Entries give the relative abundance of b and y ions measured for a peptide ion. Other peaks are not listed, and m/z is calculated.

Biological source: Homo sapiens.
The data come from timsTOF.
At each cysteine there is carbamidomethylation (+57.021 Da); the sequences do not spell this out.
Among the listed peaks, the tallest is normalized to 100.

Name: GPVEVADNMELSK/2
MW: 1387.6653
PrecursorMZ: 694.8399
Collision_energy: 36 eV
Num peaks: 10
383.193 100 b(4)
482.261 51 b(5)
553.298 39 b(6)
721.355 35 y(6)
782.368 26 b(8)
836.382 79 y(7)
907.419 62 y(8)
913.408 43 b(9)
1006.487 41 y(9)
1135.530 20 y(10)

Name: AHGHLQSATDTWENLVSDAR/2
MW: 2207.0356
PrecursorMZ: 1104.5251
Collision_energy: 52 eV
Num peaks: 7
448.215 34 y(4)
547.283 52 y(5)
644.326 100 b(6)
660.367 60 y(6)
802.395 58 b(8)
903.453 18 y(8)
1564.724 33 y(14)

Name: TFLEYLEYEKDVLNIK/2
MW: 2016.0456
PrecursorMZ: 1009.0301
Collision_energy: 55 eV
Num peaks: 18
249.123 36 b(2)
260.197 43 y(2)
362.207 59 b(3)
374.240 58 y(3)
487.324 11 y(4)
491.250 68 b(4)
586.392 37 y(5)
654.313 54 b(5)
701.419 100 y(6)
767.397 59 b(6)
829.514 70 y(7)
896.440 20 b(7)
958.557 45 y(8)
1059.503 26 b(8)
1121.620 25 y(9)
1188.546 35 b(9)
1250.663 47 y(10)
1363.747 47 y(11)

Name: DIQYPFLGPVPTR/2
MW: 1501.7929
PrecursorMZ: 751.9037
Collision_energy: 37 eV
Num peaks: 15
357.177 100 b(3)
373.219 34 y(3)
472.288 27 y(4)
520.240 71 b(4)
569.341 15 y(5)
617.293 36 b(5)
626.362 45 y(6)
739.446 35 y(7)
764.361 25 b(6)
877.445 18 b(7)
886.515 28 y(8)
934.467 26 b(8)
983.567 81 y(9)
1146.631 5 y(10)
1274.689 19 y(11)

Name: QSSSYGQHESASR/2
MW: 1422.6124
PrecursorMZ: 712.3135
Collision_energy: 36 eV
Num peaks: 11
333.188 50 y(3)
420.220 55 y(4)
549.263 100 y(5)
553.225 59 b(5)
610.247 46 b(6)
686.322 56 y(6)
738.305 36 b(7)
871.402 66 y(8)
1034.465 18 y(9)
1208.529 40 y(11)
1295.561 69 y(12)